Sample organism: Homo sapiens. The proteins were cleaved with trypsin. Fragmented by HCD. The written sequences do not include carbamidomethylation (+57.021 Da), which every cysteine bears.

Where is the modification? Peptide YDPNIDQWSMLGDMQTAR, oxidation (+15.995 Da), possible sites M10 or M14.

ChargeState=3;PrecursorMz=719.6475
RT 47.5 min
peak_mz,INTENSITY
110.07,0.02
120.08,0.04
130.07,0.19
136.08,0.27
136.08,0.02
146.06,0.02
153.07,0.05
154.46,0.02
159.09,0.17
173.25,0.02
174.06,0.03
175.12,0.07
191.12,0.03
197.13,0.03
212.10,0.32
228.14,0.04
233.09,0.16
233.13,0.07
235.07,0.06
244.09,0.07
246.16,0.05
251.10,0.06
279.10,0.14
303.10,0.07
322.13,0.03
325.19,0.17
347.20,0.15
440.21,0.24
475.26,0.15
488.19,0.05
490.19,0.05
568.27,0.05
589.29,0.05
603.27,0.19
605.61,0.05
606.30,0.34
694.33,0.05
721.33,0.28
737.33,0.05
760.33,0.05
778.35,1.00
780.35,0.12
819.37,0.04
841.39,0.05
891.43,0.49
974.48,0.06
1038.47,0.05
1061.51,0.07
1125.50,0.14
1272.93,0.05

The modification resides on M10; written in full, YDPNIDQWSM[+15.9949]LGDMQTAR. Agreement with y5 at 606.30, y7 at 778.35 and y8 at 891.43 is found for M10 but not for M14.

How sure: 99%
Fragment annotation:
778.35 y7
891.43 y8
606.30 y5
212.10 int(PN)
721.33 y6
136.08 Y immonium
440.21 int(DPNI)
603.27 b5
159.09 W immonium
325.19 int(PNI)
475.26 y4
347.20 y3
1125.50 y10
279.10 b2
244.09 int(DQ)
1061.51 y10-CH4SO
175.12 y1
251.10 a2
235.07 int(SM[+15.9949])
568.27 int(PNIDQ)
1038.47 y9
490.19 b4
246.16 y2